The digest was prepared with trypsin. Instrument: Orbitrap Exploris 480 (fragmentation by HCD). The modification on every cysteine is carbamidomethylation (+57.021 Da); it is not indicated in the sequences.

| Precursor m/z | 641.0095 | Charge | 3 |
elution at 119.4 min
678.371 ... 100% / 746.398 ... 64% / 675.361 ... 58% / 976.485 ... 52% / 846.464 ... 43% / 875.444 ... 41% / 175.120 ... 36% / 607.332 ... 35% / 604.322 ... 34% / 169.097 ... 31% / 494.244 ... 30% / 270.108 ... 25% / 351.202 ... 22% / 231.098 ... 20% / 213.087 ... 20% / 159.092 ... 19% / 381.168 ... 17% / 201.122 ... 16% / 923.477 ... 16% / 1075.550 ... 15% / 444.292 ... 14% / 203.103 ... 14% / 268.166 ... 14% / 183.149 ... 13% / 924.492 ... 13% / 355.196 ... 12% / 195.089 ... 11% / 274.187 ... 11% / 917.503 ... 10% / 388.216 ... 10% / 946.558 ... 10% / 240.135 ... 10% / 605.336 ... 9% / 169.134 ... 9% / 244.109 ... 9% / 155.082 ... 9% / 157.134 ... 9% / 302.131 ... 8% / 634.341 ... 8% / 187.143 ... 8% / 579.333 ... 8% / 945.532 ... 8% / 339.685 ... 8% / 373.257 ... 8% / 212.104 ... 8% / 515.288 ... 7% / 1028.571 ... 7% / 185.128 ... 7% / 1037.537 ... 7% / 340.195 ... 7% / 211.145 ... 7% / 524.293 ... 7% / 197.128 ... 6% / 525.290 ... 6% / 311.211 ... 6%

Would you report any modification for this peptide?
No reportable modification.

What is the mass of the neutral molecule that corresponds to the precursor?
It is 1920.007 Da, since (m/z − 1.00728) × 3 gives that value.

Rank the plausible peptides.
HGWLIAPAVTEAACAVVR
Posterior probability: 99%
Alternative assignments: none

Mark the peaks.
y1 175.120
y2 274.187
y3 373.257
y4 444.292
y5 604.322
y6 675.361
y7 746.398
y8 875.444
y9 976.485
y10 1075.550
b2 195.089
b3 381.168
b4 494.244
b5 607.332
b6 678.371
b6^2 339.685
b7^2 388.216
b8 846.464
b9 945.532
b10-18 1028.571
int(IA-28) 157.134
int(AP) 169.097
int(IA) 185.128
int(VT) 201.122
int(TE-28) 203.103
int(TE-18) 213.087
int(TE) 231.098
int(APA) 240.135
int(GW) 244.109
int(PAV) 268.166
Imm-W 159.092

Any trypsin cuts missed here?
It has none.

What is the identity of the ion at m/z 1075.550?
That's y10 at m/z 1075.550, in other words the last 10 residues (VTEAACAVVR), charge 1+.

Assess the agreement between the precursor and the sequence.
The calculated m/z equals 641.0086; accordingly, the error equals +1.4 ppm.